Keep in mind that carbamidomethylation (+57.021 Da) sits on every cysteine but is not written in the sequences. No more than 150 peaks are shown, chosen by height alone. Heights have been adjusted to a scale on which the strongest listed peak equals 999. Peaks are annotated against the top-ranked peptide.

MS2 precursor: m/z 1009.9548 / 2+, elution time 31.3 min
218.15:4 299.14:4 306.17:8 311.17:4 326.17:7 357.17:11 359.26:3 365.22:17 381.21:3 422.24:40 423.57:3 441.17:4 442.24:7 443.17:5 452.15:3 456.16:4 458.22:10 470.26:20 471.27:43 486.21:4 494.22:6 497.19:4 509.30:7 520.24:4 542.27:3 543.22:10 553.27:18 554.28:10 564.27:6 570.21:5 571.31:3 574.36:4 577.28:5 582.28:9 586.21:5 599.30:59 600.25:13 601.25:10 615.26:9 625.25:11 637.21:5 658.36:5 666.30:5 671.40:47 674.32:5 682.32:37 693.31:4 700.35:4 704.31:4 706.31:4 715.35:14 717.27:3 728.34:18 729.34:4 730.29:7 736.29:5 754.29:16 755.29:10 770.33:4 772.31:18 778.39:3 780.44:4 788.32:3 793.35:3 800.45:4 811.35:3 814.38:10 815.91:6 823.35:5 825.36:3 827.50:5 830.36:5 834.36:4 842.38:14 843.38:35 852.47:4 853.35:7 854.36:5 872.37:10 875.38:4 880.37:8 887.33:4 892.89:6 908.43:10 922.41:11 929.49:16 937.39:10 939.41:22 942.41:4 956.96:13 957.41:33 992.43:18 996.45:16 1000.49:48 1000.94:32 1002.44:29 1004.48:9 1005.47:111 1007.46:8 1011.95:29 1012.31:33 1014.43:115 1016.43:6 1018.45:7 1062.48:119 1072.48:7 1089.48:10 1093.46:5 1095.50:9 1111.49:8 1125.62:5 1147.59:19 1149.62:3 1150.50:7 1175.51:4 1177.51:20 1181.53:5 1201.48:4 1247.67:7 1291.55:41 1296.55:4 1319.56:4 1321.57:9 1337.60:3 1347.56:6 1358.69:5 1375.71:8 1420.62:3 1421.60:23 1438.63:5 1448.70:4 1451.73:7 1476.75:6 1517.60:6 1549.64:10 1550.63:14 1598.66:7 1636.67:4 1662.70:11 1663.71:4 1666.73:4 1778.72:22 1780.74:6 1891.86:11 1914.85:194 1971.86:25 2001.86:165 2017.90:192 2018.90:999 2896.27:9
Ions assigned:
ion	m/z
y2	218.15
b4	357.17
y3	365.22
y4	422.24
b5	470.26
internal LEEN	486.21
y5	553.27
y5+i	554.28
b6	599.30
y6	682.32
b7	728.34
b7+i	729.34
y7-H2O	793.35
y7	811.35
y15-NH3²⁺	823.35
b8-NH3	825.36
b8	842.38
y16-H2O²⁺	880.37
y8	908.43
y17-NH3²⁺	937.39
b9-H2O	939.41
b9	957.41
p-H2O²⁺	1000.94
y9	1005.47
b10	1014.43
y10	1062.48
b11-H2O	1093.46
b11	1111.49
y11	1177.51
y12	1291.55
b13-H2O	1319.56
y13	1420.62
y14	1549.64
y14+i	1550.63
b16-H2O	1636.67
y15	1662.70
y15+i	1663.71
p	2018.90
Candidate: GAIDLEENDGPPEEMGFAK
ID confidence: confident
Chemical formula: C86H131N21O33S
Monoisotopic mass: 2017.8939 Da
Mass error: +0.6 ppm
Matched intensity: 55%
Cleavages seen: 14 of 18
Taxon: Periconia digitata
Measured neutral mass: 2017.895 Da
Order not shown by the fragments: G1-D4, A18-K19

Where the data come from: Species sampled: Periconia digitata. Proteomic data were generated to support genome annotation of the fungus Periconia digitata, grown in several liquid media. Mycelium proteins were extracted sequentially with different buffers and analysed by LC-MS/MS. The sample: strain: Y3 (CNCM I-4278); material: mycelium. The peptides result from digestion with trypsin. Measured on timsTOF Pro.